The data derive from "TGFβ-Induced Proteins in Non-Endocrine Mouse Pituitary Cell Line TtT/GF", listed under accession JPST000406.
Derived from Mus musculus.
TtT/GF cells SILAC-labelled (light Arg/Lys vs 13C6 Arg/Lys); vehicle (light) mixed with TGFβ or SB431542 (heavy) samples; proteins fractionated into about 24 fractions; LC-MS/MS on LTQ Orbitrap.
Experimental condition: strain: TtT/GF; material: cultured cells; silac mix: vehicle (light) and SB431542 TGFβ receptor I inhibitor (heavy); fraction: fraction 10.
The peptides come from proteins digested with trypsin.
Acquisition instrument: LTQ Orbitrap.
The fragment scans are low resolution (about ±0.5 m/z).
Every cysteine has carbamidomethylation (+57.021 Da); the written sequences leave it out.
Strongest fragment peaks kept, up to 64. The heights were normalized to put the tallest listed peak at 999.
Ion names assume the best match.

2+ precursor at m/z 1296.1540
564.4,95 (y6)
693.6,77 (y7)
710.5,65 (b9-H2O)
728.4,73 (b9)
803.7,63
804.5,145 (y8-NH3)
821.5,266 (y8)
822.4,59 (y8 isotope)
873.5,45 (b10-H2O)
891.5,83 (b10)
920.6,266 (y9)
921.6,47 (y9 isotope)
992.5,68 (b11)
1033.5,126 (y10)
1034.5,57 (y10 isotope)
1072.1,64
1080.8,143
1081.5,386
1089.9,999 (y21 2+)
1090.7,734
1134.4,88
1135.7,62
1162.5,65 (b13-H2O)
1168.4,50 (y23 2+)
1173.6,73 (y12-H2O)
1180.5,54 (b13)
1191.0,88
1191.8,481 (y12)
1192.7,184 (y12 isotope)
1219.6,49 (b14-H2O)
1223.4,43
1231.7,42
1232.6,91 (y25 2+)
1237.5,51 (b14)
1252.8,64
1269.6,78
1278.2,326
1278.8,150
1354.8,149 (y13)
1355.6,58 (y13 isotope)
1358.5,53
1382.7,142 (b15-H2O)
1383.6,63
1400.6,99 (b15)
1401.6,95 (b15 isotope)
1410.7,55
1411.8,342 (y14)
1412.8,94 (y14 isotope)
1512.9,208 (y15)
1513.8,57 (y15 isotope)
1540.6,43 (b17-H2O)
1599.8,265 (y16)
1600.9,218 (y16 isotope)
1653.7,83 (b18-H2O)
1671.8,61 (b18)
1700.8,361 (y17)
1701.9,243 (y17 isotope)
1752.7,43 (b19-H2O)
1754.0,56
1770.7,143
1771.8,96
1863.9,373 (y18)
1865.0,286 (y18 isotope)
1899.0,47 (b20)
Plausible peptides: {"AGGAGVPAFYTSTGYGTLVQEGGSPIK[+6.0201]": "secure"}
PTMs: a heavy SILAC label on K27
Backbone bonds with an ion: 15 of 26
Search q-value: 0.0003
Species: Mus musculus
Precursor neutral mass: 2590.293 Da